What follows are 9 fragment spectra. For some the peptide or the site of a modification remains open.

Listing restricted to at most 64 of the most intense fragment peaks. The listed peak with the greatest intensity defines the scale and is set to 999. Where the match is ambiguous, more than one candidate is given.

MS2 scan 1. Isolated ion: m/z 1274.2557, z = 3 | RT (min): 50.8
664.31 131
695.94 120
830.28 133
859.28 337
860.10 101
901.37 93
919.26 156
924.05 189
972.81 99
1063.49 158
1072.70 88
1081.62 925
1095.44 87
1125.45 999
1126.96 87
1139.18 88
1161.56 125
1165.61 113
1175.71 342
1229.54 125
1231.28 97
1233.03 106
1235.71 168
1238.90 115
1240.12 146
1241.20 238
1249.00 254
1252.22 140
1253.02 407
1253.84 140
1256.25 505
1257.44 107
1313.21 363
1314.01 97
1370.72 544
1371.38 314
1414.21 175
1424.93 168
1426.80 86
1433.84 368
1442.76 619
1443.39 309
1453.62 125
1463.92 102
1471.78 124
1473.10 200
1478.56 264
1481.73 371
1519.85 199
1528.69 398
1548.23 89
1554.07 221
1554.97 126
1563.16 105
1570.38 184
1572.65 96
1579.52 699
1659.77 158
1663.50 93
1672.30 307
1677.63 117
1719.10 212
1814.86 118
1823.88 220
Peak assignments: 1125.45 (y19^2), 1081.62 (y18^2 or b10), 1579.52 (y29^2), 1442.76 (y26^2), 1370.72 (y24^2), 1528.69 (y28^2), 1481.73 (b28^2), 1313.21 (y23^2), 1175.71 (y20^2), 859.28 (y6), 1672.30 (y30^2), 1478.56 (y27^2), 1249.00 (y21^2), 1823.88 (b33^2), 1719.10 (y14), 1519.85 (y28-H2O^2), 924.05 (y15^2), 1570.38 (y29-H2O^2), 1414.21 (y25^2), 1063.49 (b10-H2O), 1659.77 (b16), 1252.22 (b24-H2O^2), 664.31 (b5), 1453.62 (b14-H2O), 1471.78 (b14), 1814.86 (b33-H2O^2), 1563.16 (b29^2), 1463.92 (y11), 860.10 (y6 isotope), 1572.65 (b15), 1072.70 (y18-H2O^2)
Call: DAQYWTTAGSN[Deamidated]GAFTSPAM[Oxidation]KPGTYTQVLYQTEYR, probability 85%

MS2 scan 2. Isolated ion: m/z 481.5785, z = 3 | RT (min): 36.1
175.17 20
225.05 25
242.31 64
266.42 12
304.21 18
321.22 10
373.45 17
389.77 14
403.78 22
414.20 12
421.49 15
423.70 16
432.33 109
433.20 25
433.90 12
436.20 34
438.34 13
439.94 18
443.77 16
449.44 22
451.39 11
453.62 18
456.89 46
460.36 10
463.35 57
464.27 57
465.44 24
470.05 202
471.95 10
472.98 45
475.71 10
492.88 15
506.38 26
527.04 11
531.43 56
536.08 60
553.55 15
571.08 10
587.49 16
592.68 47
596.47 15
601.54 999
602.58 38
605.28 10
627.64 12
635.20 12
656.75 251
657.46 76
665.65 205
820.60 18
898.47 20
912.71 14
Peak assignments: 601.54 (y9^2), 656.75 (y10-H2O^2 or y10-NH3^2), 665.65 (y10^2), 432.33 (y3), 242.31 (b2), 536.08 (y8^2), 531.43 (y4), 456.89 (b7^2), 506.38 (b8^2), 433.20 (y3 isotope)
Call: IQMLHW[Dioxidation]AVQER, probability 80%; else IQM[Dioxidation]LHWAVQER, probability 5%
These differ only in where the modification sits.

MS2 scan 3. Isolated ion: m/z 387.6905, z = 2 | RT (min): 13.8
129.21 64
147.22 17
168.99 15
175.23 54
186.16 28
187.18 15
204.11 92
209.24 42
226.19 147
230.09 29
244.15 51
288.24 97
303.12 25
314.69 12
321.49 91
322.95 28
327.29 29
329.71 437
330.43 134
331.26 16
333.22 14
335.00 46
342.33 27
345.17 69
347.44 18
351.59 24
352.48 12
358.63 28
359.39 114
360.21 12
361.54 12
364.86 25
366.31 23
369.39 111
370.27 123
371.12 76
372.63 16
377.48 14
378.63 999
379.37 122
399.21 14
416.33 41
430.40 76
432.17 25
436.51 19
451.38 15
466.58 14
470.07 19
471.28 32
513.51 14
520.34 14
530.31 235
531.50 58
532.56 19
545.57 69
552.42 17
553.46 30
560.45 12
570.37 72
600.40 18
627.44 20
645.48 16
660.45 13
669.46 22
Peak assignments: 378.63 (p-H2O^2), 359.39 (y3), 288.24 (y2), 430.40 (y4), 345.17 (b3), 175.23 (y1), 416.33 (b4), 327.29 (b3-H2O), 230.09 (b2), 342.33 (y3-NH3), 360.21 (y3 isotope)
Call: NN[Deamidated]DAAIR, probability 85%; else N[Deamidated]NDAAIR, probability 15%
These differ only in where the modification sits.

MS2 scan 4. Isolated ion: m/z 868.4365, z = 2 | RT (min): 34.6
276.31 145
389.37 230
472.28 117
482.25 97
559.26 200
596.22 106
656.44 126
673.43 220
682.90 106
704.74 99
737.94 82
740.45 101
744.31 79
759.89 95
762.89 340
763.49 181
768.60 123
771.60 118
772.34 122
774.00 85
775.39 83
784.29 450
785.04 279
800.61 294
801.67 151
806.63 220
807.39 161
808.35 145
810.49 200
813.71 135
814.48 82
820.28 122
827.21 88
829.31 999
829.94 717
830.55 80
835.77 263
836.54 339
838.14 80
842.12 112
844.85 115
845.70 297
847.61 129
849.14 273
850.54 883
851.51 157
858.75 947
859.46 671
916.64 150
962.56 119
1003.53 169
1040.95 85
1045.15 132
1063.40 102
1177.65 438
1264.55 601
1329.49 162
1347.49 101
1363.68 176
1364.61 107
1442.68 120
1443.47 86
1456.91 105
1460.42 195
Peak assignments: 859.46 (p-H2O^2), 1264.55 (y12), 1177.65 (y11), 389.37 (y3), 673.43 (y6), 559.26 (b6 or y5), 1363.68 (y13), 1003.53 (y10), 1329.49 (b14-H2O), 916.64 (y9), 276.31 (y2), 656.44 (y6-NH3), 768.60 (y15^2), 820.28 (b8), 1442.68 (b15-H2O), 472.28 (b5), 1364.61 (y13 isotope), 1063.40 (b11), 1347.49 (b14), 744.31 (y7)
Call: SLTAVSC[Propionamide]SDGANGLITR, probability 75%

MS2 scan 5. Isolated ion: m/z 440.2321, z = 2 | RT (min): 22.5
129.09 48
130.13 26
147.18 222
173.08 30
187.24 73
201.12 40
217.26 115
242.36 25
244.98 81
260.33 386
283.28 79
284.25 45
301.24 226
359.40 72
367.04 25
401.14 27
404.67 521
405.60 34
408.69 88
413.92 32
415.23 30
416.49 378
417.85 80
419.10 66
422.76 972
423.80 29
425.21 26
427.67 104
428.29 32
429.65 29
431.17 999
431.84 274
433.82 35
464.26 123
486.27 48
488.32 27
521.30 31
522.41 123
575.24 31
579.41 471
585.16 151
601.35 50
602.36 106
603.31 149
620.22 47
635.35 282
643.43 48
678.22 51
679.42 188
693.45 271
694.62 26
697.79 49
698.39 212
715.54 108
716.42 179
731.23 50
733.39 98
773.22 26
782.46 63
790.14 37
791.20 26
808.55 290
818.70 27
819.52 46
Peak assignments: 431.17 (p-H2O^2), 404.67 (y7^2), 579.41 (y5), 260.33 (y2), 416.49 (y4), 808.55 (y7), 693.45 (y6), 301.24 (b3), 147.18 (y1), 716.42 (b7-NH3), 603.31 (b6-NH3), 464.26 (b4), 602.36 (b6-H2O), 733.39 (b7), 283.28 (b3-H2O), 187.24 (b2), 359.40 (y3), 521.30 (b5), 694.62 (y6 isotope)
Call: AN[Deamidated]NYGVIK, probability 99%

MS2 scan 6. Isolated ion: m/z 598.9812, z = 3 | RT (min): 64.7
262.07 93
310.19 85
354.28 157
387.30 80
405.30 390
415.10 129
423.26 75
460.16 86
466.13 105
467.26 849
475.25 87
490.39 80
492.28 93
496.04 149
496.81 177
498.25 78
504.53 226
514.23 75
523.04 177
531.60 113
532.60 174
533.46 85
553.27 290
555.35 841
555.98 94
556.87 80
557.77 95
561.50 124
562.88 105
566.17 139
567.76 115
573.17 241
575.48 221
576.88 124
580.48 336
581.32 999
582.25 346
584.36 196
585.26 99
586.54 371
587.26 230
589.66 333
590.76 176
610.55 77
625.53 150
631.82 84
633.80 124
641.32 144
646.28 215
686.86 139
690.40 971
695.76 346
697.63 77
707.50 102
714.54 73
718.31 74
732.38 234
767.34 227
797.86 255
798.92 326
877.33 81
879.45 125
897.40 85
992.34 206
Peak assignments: 690.40 (y6), 405.30 (y3), 695.76 (b13^2), 798.92 (y14^2), 553.27 (b10^2), 732.38 (b7), 504.53 (y4), 575.48 (y5), 496.81 (b9^2), 532.60 (y9^2), 641.32 (y11^2), 415.10 (b4), 879.45 (b8), 262.07 (y2), 387.30 (y3-H2O or a4), 514.23 (b5), 714.54 (b7-H2O)
Call: VVDTVAFM[Oxidation]LIDAVE[Methyl]SR, probability 90%

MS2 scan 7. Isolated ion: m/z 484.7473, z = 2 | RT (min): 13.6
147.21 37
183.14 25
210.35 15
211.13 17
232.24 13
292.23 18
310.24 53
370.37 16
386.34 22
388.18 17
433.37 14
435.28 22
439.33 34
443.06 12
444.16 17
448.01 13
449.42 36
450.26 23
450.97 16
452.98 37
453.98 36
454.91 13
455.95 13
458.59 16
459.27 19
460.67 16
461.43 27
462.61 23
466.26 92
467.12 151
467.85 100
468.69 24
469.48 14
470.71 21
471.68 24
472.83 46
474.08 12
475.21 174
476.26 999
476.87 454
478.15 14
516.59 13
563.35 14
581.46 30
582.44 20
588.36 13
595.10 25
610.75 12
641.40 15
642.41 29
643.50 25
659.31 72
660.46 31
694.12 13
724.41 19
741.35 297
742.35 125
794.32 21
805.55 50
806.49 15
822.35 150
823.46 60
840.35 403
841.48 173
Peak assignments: 840.35 (y6), 741.35 (y5), 841.48 (y6 isotope), 822.35 (b6), 742.35 (y5 isotope), 659.31 (b5), 310.24 (y2), 147.21 (y1), 660.46 (b5 isotope), 642.41 (b5-NH3), 435.28 (y3-H2O)
Call: KVC[Carbamidomethyl]QE[Methyl]YK, probability 90%

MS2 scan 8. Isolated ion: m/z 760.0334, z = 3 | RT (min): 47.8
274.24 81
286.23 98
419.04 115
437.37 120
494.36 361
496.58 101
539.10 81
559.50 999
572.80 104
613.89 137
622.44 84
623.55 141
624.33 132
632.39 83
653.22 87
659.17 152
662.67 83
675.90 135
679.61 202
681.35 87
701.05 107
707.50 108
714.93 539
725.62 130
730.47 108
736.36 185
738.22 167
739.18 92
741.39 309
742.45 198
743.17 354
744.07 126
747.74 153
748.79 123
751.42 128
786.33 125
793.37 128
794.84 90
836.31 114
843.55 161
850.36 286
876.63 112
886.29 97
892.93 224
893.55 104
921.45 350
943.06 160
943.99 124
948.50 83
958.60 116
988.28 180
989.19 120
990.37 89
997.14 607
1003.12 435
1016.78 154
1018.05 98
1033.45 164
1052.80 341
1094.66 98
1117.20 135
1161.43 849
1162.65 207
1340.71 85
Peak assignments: -
Call: not identified

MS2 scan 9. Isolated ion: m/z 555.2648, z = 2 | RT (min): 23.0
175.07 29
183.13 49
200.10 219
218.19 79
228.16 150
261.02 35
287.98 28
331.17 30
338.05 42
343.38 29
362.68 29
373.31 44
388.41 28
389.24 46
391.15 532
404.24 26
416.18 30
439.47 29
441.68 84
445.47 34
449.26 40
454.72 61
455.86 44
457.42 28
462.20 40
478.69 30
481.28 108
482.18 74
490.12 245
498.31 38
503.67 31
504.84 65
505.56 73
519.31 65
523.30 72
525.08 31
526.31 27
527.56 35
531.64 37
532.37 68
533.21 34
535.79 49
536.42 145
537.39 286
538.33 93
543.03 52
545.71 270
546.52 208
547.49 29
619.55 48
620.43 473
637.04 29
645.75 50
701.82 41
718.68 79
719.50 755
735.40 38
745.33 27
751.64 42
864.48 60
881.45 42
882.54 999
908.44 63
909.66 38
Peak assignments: 882.54 (y7), 719.50 (y6), 391.15 (b3), 620.43 (y5), 490.12 (b4), 200.10 (a2), 228.16 (b2), 441.68 (y7^2), 864.48 (y7-H2O), 175.07 (y1)
Call: NLYVDN[Deamidated]NTR, probability 95%

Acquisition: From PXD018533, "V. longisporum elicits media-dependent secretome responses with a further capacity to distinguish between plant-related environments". The biological source of the sample is Verticillium longisporum. Sample details: strain: Vl43; material: culture supernatant (exoproteome); medium: simulated xylem medium; time: 4 days in test medium after 4 days pre-culture. The enzyme used for digestion was trypsin. Acquired on LTQ Orbitrap Velos with CID. Fragment m/z values are accurate only to about 0.5.